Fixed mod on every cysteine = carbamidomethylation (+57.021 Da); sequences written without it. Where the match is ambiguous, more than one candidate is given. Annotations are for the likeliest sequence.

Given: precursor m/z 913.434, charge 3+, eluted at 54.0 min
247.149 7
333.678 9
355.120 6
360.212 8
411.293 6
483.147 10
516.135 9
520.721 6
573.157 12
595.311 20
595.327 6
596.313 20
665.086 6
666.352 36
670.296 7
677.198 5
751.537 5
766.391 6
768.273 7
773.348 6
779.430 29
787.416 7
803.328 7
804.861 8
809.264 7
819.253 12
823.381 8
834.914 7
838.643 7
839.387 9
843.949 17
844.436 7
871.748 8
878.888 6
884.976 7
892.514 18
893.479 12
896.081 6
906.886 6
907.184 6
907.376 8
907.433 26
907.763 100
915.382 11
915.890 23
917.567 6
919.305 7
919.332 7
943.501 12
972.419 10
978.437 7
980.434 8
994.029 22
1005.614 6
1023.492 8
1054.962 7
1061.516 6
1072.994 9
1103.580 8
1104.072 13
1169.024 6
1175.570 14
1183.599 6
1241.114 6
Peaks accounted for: 333.678 -> y6^2, 355.120 -> b3-H2O, 411.293 -> int. LLIA, 516.135 -> b4-NH3, 573.157 -> b5-NH3, 595.327 -> y5, 666.352 -> y6, 779.430 -> y7, 803.328 -> b14^2, 843.949 -> y15^2, 884.976 -> y16-NH3^2, 892.514 -> y8, 893.479 -> y16^2, 907.433 -> prec-H2O^3, 907.763 -> prec-NH3^3, 915.382 -> b16-NH3^2, 915.890 -> b16-NH3^2 13C, 980.434 -> b17^2, 1005.614 -> y9, 1103.580 -> y20^2, 1183.599 -> y21^2, 1241.114 -> y22^2
Best match: QEDCGYTVVNSHQSQLLIAGYLSR
Estimated probability: 0.90
Alternative assignments: none in contention
Mods: only the fixed ones
Chemical formula: C117H184N34O40S
Explained intensity: 51%
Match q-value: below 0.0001

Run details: The sample: organism: Macaca fascicularis; material: sperm. Digestion of the proteins employed trypsin. Acquired on timsTOF Pro.